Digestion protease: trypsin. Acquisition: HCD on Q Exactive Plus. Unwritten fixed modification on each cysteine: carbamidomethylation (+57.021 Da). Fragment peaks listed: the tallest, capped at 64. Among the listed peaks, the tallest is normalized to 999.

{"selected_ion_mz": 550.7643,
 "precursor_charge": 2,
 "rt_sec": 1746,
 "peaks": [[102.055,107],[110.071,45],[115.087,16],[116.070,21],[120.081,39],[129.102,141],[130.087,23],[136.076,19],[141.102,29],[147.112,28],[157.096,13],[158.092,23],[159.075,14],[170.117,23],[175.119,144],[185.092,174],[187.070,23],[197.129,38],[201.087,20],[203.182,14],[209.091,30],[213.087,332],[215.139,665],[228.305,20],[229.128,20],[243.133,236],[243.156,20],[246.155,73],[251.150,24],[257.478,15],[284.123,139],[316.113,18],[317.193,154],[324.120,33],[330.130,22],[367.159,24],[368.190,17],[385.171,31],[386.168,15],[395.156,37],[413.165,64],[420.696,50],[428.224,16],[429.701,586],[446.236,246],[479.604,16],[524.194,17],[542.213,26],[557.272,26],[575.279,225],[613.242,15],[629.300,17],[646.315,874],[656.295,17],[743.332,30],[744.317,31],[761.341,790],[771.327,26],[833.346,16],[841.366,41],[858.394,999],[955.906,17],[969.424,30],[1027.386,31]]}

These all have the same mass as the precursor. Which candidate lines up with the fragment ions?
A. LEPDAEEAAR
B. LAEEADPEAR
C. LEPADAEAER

A fits best. Matched b and y ions by option: 10 for A, 2 for B and 6 for C.

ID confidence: 99%
Annotated peaks: 102.055 (E immonium) | 158.092 (y1-NH3) | 159.075 (internal DA-CO) | 175.119 (y1) | 185.092 (internal PD-CO) | 187.070 (internal DA) | 201.087 (internal AE) | 213.087 (internal PD) | 215.139 (a2) | 229.128 (y2-NH3) | 243.133 (b2) | 246.155 (y2) | 284.123 (internal PDA) | 316.113 (internal DAE) | 317.193 (y3) | 330.130 (internal AEE) | 413.165 (internal EPDA) | 420.696 (y8-H2O 2+) | 428.224 (y4-H2O) | 429.701 (y8 2+) | 446.236 (y4) | 542.213 (internal PDAEE) | 557.272 (y5-H2O) | 575.279 (y5) | 613.242 (internal PDAEEA) | 646.315 (y6) | 743.332 (y7-H2O) | 744.317 (y7-NH3) | 761.341 (y7) | 841.366 (y8-NH3) | 858.394 (y8) | 969.424 (y9-H2O)